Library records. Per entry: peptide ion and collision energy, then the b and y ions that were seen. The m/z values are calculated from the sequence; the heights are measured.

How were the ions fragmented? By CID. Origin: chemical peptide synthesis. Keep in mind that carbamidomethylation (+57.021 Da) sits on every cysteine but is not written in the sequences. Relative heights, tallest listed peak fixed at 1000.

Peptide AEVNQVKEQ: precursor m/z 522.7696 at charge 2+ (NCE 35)
- 404.214, 1000 y(3)
- 503.282, 869 y(4)
- 422.730, 842 y(7)^2
- 641.325, 710 b(6)
- 414.198, 474 b(4)
- 745.384, 368 y(6)
- 844.452, 342 y(7)
- 201.087, 316 b(2)
- 631.341, 316 y(5)
- 898.463, 316 b(8)
- 769.420, 290 b(7)
- 300.155, 263 b(3)
- 542.257, 184 b(5)
- 449.735, 132 b(8)^2
- 487.251, 105 y(8)^2
- 373.196, 79 y(6)^2
- 276.119, 53 y(2)

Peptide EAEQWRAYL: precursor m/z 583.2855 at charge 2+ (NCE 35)
- 517.738, 1000 b(8)^2
- 522.303, 360 y(4)
- 708.383, 310 y(5)
- 295.165, 260 y(2)
- 871.406, 200 b(7)
- 836.441, 130 y(6)
- 800.369, 110 b(6)
- 483.246, 90 y(7)^2
- 1034.469, 70 b(8)
- 366.202, 60 y(3)
- 644.267, 60 b(5)
- 418.724, 50 y(6)^2
- 518.764, 50 y(8)^2
- 965.484, 50 y(7)
- 436.206, 40 b(7)^2
- 330.130, 30 b(3)
- 458.188, 30 b(4)
- 201.087, 20 b(2)

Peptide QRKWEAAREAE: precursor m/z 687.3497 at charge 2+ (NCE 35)
- 646.315, 1000 y(6)
- 623.320, 875 y(10)^2
- 613.823, 750 b(10)^2
- 1089.532, 688 y(9)
- 728.384, 500 b(5)
- 578.305, 438 b(9)^2
- 961.437, 375 y(8)
- 513.783, 312 b(8)^2
- 599.341, 250 b(4)
- 775.358, 188 y(7)
- 285.167, 125 b(2)
- 504.241, 125 y(4)
- 575.278, 125 y(5)

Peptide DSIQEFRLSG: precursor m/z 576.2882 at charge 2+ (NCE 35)
- 538.772, 1000 b(9)^2
- 708.367, 320 y(6)
- 836.426, 310 y(7)
- 432.257, 230 y(4)
- 475.259, 230 y(8)^2
- 989.505, 230 b(8)
- 876.421, 210 b(7)
- 495.256, 180 b(8)^2
- 418.717, 100 y(7)^2
- 720.320, 100 b(6)
- 438.714, 90 b(7)^2
- 276.155, 80 y(3)
- 316.150, 80 b(3)
- 444.209, 80 b(4)
- 518.775, 50 y(9)^2
- 203.066, 20 b(2)
- 949.510, 20 y(8)

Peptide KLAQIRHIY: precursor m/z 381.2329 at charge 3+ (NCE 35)
- 480.809, 1000 b(8)^2
- 507.298, 770 y(8)^2
- 182.081, 500 y(1)
- 424.267, 470 b(7)^2
- 450.756, 420 y(7)^2
- 295.165, 280 y(2)
- 355.737, 20 b(6)^2
- 313.223, 10 b(3)
- 588.325, 10 y(4)

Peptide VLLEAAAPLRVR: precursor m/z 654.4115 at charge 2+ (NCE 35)
- 427.272, 1000 y(8)^2
- 640.425, 670 y(5)
- 1133.704, 490 b(11)
- 765.451, 430 b(8)
- 548.335, 420 y(10)^2
- 711.462, 320 y(6)
- 853.537, 310 y(8)
- 782.500, 280 y(7)
- 604.877, 250 y(11)^2
- 1034.636, 220 b(10)
- 597.361, 180 b(6)
- 213.160, 150 b(2)
- 356.235, 140 y(6)^2
- 982.579, 140 y(9)
- 491.793, 130 y(9)^2
- 526.324, 130 b(5)
- 1095.663, 130 y(10)
- 391.753, 100 y(7)^2
- 274.187, 90 y(2)
- 326.244, 90 b(3)
- 455.286, 60 b(4)
- 668.398, 50 b(7)
- 543.373, 30 y(4)
- 430.288, 20 y(3)
- 567.356, 20 b(11)^2

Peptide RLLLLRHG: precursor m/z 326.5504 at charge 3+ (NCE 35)
- 383.277, 1000 b(3)
- 482.283, 520 y(4)
- 369.199, 300 y(3)
- 496.361, 260 b(4)
- 451.806, 190 b(7)^2
- 298.187, 180 y(5)^2
- 270.192, 170 b(2)
- 241.645, 150 y(4)^2
- 595.367, 90 y(5)
- 354.729, 70 y(6)^2
- 213.098, 60 y(2)
- 248.684, 20 b(4)^2
- 609.445, 20 b(5)
- 305.226, 10 b(5)^2
- 411.271, 10 y(7)^2

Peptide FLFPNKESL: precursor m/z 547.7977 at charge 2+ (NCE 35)
- 417.721, 1000 y(7)^2
- 687.367, 932 y(6)
- 261.160, 781 b(2)
- 408.228, 479 b(3)
- 834.436, 452 y(7)
- 474.263, 123 y(8)^2
- 219.134, 82 y(2)
- 876.461, 55 b(7)
- 963.493, 41 b(8)
- 344.187, 27 y(6)^2
- 590.314, 27 y(5)
- 438.734, 14 b(7)^2
- 476.271, 14 y(4)
- 505.281, 14 b(4)
- 947.520, 14 y(8)

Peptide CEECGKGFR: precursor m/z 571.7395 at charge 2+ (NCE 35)
- 379.209, 1000 y(3)
- 564.325, 890 y(5)
- 724.356, 850 y(6)
- 853.398, 790 y(7)
- 419.123, 470 b(3)
- 290.081, 430 b(2)
- 507.304, 300 y(4)
- 427.203, 290 y(7)^2
- 491.724, 220 y(8)^2
- 968.360, 170 b(8)
- 764.270, 140 b(6)
- 362.682, 130 y(6)^2
- 322.187, 120 y(2)
- 636.175, 110 b(5)
- 175.119, 100 y(1)
- 579.154, 90 b(4)
- 484.684, 80 b(8)^2
- 982.441, 50 y(8)
- 821.292, 40 b(7)
- 254.156, 20 y(4)^2
- 411.149, 20 b(7)^2

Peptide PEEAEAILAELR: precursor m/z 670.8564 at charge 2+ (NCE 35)
- 601.367, 1000 y(5)
- 785.488, 800 y(7)
- 1114.610, 750 y(10)
- 488.283, 620 y(4)
- 714.451, 590 y(6)
- 914.531, 550 y(8)
- 627.262, 470 b(6)
- 985.568, 470 y(9)
- 556.225, 400 b(5)
- 740.346, 400 b(7)
- 853.430, 320 b(8)
- 427.182, 300 b(4)
- 356.145, 270 b(3)
- 417.246, 270 y(3)
- 288.203, 250 y(2)
- 227.103, 200 b(2)
- 924.467, 180 b(9)
- 1053.510, 120 b(10)
- 557.809, 110 y(10)^2
- 1243.653, 100 y(11)
- 457.769, 40 y(8)^2
- 1166.594, 30 b(11)
- 622.330, 20 y(11)^2

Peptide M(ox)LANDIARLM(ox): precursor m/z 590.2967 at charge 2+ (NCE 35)
- 848.429, 1000 y(7)
- 506.276, 940 y(4)
- 919.467, 930 y(8)
- 435.238, 750 y(3)
- 261.127, 550 b(2)
- 901.456, 440 b(8)
- 332.164, 380 b(3)
- 734.387, 370 y(6)
- 1014.540, 370 b(9)
- 619.360, 360 y(5)
- 561.234, 320 b(5)
- 507.774, 260 b(9)^2
- 674.318, 260 b(6)
- 279.137, 250 y(2)
- 446.207, 170 b(4)
- 451.232, 170 b(8)^2
- 745.355, 160 b(7)
- 516.779, 90 y(9)^2
- 460.237, 80 y(8)^2
- 166.053, 20 y(1)
- 310.183, 20 y(5)^2
- 367.697, 20 y(6)^2
- 424.718, 20 y(7)^2
- 1032.551, 20 y(9)

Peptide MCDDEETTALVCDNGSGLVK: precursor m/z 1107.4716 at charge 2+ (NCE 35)
- 949.441, 1000 y(9)
- 1048.509, 750 y(10)
- 1161.593, 590 y(11)
- 1265.502, 340 b(11)
- 1232.630, 310 y(12)
- 1053.350, 240 b(9)
- 1333.678, 240 y(13)
- 1166.434, 220 b(10)
- 1434.726, 220 y(14)
- 789.410, 140 y(8)
- 1563.768, 110 y(15)
- 780.217, 80 b(6)
- 674.383, 70 y(7)
- 982.313, 70 b(8)
- 522.132, 40 b(4)
- 1425.533, 40 b(12)
- 503.319, 30 y(5)
- 560.340, 30 y(6)
- 651.175, 30 b(5)
- 881.265, 30 b(7)
- 904.423, 30 y(17)^2
- 1540.560, 30 b(13)
- 1654.603, 30 b(14)
- 1692.811, 30 y(16)
- 1798.656, 30 b(16)
- 1922.865, 30 y(18)
- 407.105, 20 b(3)
- 416.287, 20 y(4)
- 581.300, 20 y(11)^2
- 782.388, 20 y(15)^2
- 961.936, 20 y(18)^2
- 1807.838, 20 y(17)
- 1968.762, 20 b(18)
- 846.909, 10 y(16)^2

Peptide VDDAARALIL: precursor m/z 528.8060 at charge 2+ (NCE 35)
- 463.259, 1000 b(9)^2
- 812.426, 610 b(8)
- 925.510, 290 b(9)
- 406.717, 210 b(8)^2
- 245.186, 190 y(2)
- 842.509, 80 y(8)
- 628.305, 60 b(6)
- 656.445, 60 y(6)
- 585.408, 50 y(5)
- 215.103, 40 b(2)
- 699.342, 40 b(7)
- 330.130, 30 b(3)
- 472.204, 30 b(5)
- 401.167, 20 b(4)
- 429.307, 20 y(4)
- 727.482, 20 y(7)
- 957.536, 10 y(9)